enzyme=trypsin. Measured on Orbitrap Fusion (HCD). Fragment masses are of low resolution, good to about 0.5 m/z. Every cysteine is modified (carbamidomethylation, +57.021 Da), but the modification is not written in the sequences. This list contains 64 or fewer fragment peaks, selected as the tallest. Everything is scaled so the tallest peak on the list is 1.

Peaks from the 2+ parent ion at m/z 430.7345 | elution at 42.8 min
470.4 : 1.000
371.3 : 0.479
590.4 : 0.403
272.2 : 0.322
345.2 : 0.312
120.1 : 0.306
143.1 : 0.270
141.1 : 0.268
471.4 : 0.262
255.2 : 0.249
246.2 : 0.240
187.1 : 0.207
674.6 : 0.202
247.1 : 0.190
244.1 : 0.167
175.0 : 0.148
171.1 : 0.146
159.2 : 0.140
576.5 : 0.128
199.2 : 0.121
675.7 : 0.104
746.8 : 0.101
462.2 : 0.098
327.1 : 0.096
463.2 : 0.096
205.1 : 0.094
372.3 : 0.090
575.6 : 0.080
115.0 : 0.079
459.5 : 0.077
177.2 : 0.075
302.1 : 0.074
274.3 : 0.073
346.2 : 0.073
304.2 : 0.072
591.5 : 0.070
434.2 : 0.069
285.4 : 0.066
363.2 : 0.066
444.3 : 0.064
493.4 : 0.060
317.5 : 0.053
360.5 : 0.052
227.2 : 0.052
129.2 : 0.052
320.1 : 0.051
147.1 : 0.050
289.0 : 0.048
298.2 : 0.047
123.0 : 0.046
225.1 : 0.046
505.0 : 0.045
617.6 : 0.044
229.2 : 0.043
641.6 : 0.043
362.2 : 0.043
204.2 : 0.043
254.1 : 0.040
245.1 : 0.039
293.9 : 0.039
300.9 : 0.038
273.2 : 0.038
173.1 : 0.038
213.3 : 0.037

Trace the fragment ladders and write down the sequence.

The precursor appears at m/z 430.7345 with charge 2+; its neutral mass is 859.454 Da.

y ions read from the C-terminal end; the starting point is water plus a proton (19.018):
y1 175.0: +156.0 = R
y2 272.2: +97.2 = P
y3 371.3: +99.1 = V
y4 470.4: +99.1 = V
From the end of the y ladder to the whole peptide (MH+): 390.1 = an unassigned stretch

b ions read from the N-terminal end; the starting point is a proton (1.007):
b(n) 187.1: +186.1 = a gap that fits W, or A + D, or E + G, or S + V (order open)
b(n) 244.1: +57.0 = G

From b 244.1, y 470.4 and the neutral mass: 147.0 = F

So far the sequence reads [gap 186.1]GFVVPR, with masses in place of the unread parts.

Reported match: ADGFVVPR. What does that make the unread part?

AD weighs 186.064, for the gap of 186.1.
Whole peptide: calculated 859.455 Da, measured 859.454.

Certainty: 99%
Marked peaks: y1+ +R 175.0, y2+ +P 272.2, y3+ +V 371.3, y4+ +V 470.4, b2+ +AD 187.1, b3+ +G 244.1, y2-NH3+ 255.2, a2+ 159.2, a4+ 363.2, immonium F 120.1, y3+ M+1 372.3, y4+ M+1 471.4